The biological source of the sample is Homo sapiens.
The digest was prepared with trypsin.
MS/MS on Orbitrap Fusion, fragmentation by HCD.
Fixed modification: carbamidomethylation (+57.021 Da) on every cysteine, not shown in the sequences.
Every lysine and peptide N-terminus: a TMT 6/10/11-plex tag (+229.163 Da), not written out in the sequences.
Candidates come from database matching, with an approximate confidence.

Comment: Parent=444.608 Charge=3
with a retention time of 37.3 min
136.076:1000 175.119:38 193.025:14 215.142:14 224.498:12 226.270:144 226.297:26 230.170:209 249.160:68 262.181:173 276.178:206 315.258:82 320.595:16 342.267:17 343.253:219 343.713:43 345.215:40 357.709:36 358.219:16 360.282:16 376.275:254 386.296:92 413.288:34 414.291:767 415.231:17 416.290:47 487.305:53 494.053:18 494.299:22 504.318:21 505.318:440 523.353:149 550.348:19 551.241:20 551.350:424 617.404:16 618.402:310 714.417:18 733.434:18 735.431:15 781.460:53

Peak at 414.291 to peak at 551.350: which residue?
Measured gap 137.059 versus residue mass 137.059: a match to histidine (H).

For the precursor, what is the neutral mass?
Mass (neutral) 1330.802 Da, computed as (m/z − 1.00728) × 3.

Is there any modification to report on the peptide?
No reportable modification.

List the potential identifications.
LAHYLEK [high]

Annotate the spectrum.
376.275  y1
505.318  y2
618.402  y3
781.460  y4
343.253  b1
414.291  b2
551.350  b3
276.178  b3(2+)
714.417  b4
357.709  b4(2+)
487.305  y2-18
315.258  a1
386.296  a2
523.353  a3
136.076  Imm-Y
230.170  intact tag

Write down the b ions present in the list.
b1, b2, b3 and b4.

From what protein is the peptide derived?
Carnitine O-acetyltransferase (CRAT, P43155), residues 603 to 609.